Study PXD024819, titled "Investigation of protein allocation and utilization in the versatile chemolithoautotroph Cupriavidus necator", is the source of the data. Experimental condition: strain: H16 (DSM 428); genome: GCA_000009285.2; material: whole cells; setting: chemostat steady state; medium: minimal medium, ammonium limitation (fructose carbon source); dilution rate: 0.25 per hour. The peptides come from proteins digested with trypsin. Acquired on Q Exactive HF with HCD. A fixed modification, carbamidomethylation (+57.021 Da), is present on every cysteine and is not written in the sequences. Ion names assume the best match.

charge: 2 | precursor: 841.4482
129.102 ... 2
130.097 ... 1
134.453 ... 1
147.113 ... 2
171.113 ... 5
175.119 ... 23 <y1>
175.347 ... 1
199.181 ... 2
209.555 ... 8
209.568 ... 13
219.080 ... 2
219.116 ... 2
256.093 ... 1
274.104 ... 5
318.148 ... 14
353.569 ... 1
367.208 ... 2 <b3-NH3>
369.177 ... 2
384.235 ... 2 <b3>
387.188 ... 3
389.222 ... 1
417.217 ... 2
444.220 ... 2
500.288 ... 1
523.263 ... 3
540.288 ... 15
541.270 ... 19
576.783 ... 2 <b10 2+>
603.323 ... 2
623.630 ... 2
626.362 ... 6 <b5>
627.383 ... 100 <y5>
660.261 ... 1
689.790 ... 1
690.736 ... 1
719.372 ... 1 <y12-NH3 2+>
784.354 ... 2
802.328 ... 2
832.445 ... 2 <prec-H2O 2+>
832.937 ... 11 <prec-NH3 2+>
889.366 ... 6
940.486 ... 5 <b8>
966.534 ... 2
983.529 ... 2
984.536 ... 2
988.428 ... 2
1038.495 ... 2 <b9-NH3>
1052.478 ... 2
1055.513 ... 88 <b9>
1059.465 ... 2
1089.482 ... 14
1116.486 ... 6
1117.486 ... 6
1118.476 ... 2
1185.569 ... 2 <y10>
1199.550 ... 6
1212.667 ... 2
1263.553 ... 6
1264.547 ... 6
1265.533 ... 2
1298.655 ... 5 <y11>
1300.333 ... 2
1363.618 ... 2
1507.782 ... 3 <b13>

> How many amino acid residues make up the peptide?
Residue count: 14.

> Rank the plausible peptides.
INRIEGQEDPLLER, probability 99%

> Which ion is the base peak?
The ion observed at m/z 627.383 is y5. It represents the last 5 residues (PLLER), charge 1+.

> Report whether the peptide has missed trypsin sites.
1 found, after R3.

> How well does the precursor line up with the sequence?
The calculated m/z equals 841.4470; accordingly, the error equals +1.4 ppm.

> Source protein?
ABC-type transporter, periplasmic component: FeTfamily (H16_A0759, Q0KDL4), residues 57 to 70.